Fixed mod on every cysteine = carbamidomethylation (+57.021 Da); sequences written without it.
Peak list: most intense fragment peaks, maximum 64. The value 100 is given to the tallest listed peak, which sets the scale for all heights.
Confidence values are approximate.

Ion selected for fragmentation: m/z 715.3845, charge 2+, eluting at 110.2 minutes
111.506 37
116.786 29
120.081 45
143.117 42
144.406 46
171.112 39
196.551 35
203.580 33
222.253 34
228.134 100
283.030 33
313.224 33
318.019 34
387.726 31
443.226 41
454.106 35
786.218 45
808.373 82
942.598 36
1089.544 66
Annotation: 808.37 (y7), 1089.54 (y10), 171.11 (b2), 228.13 (b3), 143.12 (a2), 120.08 (imm. F)
Rank 1: AVGIPAIGFSPMNR
Probability: 90%
Molecular formula: C64H104N18O17S
Error: -0.2 ppm
Matched intensity: 43%
Cleavages seen: 4 of 13
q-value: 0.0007
Protein's organism: Sparus aurata
Stretches of unproven order: A1-V2, P5-I7, G8-R14

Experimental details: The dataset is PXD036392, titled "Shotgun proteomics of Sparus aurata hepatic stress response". Material from Sparus aurata was analysed. Sample conditions: material: liver; trial: net handling; time: 45 days. Enzymatic digestion was performed using trypsin. The spectra were recorded on Q Exactive.